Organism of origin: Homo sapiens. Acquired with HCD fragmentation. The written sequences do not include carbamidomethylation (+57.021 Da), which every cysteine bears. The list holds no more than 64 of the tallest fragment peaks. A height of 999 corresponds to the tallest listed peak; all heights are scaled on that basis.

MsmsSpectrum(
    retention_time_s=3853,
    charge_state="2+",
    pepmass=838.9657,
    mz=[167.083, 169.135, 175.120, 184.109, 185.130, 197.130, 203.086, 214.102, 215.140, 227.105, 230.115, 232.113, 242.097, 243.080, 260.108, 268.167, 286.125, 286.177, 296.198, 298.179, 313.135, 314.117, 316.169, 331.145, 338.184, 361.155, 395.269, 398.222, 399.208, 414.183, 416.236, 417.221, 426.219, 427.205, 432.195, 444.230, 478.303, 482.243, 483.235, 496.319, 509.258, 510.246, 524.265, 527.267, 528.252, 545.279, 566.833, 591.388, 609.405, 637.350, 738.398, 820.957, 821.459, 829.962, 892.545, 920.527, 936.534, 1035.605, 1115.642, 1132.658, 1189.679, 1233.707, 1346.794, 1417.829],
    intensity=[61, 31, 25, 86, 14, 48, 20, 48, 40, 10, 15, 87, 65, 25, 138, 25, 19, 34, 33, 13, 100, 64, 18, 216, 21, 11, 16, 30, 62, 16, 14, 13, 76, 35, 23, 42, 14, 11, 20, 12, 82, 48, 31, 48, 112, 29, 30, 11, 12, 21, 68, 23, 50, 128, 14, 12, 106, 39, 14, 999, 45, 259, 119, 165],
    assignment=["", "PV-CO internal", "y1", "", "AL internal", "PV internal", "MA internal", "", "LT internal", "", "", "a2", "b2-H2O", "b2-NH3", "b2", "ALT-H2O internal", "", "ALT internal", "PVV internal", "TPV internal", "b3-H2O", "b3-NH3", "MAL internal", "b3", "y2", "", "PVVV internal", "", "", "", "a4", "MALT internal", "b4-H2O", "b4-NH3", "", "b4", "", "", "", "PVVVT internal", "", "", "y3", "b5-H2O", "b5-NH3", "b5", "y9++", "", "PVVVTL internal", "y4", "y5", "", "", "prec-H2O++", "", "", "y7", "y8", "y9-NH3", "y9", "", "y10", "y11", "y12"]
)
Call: QMALTPVVVTLWYR (prob. 0.99)
PTMs: none; Theoretical neutral mass: 1675.9120 Da; Explained intensity: 83%; Backbone bonds with an ion: 11 of 13; Protein match: Cyclin-dependent kinase 4 (CDK4, P11802); Location: 168-181; Protein's organism: Homo sapiens; Precursor neutral mass: 1675.917 Da; Order not fixed by the main ion series: Q1-M2